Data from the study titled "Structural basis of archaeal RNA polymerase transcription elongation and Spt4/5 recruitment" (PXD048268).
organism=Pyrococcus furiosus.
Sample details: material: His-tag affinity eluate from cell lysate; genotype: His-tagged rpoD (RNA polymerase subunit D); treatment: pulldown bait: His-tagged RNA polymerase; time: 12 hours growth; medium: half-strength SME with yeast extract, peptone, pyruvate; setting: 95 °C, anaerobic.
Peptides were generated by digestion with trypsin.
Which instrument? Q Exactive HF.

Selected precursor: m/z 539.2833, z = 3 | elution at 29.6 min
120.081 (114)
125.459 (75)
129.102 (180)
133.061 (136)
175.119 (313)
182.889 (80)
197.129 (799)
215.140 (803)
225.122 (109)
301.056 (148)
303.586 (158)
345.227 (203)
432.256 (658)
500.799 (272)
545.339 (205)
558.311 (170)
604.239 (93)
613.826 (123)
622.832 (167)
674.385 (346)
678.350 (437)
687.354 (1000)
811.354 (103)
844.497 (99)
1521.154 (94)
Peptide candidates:
* ELEEDRGIEISGIR - 99%
Bond coverage: 10 of 13
Precursor neutral mass: 1614.828 Da
Residues whose order the peaks leave open: E1-L2, G7-I8, G12-I13
Peak annotations: y1 at 175.119, a2 at 215.140, b2-18 at 225.122, y3 at 345.227, y4 at 432.256, y9^2 at 500.799, y5 at 545.339, y10^2 at 558.311, y11-18^2 at 613.826, y11^2 at 622.832, y6 at 674.385, y12-18^2 at 678.350, y12^2 at 687.354, b7-18 at 811.354, y8 at 844.497